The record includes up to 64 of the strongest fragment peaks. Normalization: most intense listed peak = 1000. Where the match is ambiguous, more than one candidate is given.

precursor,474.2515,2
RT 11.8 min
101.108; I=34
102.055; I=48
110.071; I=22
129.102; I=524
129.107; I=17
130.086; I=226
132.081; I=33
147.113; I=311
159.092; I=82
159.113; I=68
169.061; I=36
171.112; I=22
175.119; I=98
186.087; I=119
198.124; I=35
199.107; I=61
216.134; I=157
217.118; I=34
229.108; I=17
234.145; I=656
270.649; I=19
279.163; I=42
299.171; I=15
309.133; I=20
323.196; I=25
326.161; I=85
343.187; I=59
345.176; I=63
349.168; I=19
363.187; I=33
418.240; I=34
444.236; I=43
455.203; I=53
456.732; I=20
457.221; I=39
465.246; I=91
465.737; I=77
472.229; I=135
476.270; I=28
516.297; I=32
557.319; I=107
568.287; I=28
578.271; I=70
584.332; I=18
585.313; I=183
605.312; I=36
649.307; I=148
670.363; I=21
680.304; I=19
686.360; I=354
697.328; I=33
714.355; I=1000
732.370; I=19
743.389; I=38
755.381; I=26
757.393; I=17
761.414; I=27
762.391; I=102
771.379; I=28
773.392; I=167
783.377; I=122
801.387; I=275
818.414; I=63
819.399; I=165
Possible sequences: {"WREIESK": "high"}
Mods: none
Molecular formula: C42H66N12O13
Calculated monoisotopic mass: 946.4872 Da
Explained intensity: 77%
Bond coverage: 6 of 6
Taxon: Homo sapiens
Order not shown by the fragments: none
Peak annotations: immonium K 101.108 | immonium E 102.055 | y(1)-H2O 129.102 | y(1)-NH3 130.086 | y(1) 147.113 | immonium W 159.092 | y(2)-H2O 216.134 | y(2)-NH3 217.118 | y(2) 234.145 | b(2)-NH3 326.161 | b(2) 343.187 | y(3)-H2O 345.176 | b(5)-NH3^2+ 349.168 | y(3) 363.187 | a(3) 444.236 | b(3)-NH3 455.203 | prec-H2O^2+ 465.246 | prec-NH3^2+ 465.737 | b(3) 472.229 | y(4) 476.270 | a(4) 557.319 | b(4)-NH3 568.287 | b(4) 585.313 | y(5) 605.312 | a(5) 686.360 | b(5)-NH3 697.328 | b(5) 714.355 | y(6) 761.414 | a(6) 773.392 | b(6)-H2O 783.377 | b(6) 801.387

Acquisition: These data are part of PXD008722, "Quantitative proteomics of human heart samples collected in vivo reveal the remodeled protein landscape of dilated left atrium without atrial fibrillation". The specimen is from Homo sapiens. Sample conditions: material: right atrium biopsy; clinical group: mitral valve regurgitation; fraction: 6. Proteolysis: trypsin. The instrument was Q Exactive, and the fragmentation method was HCD.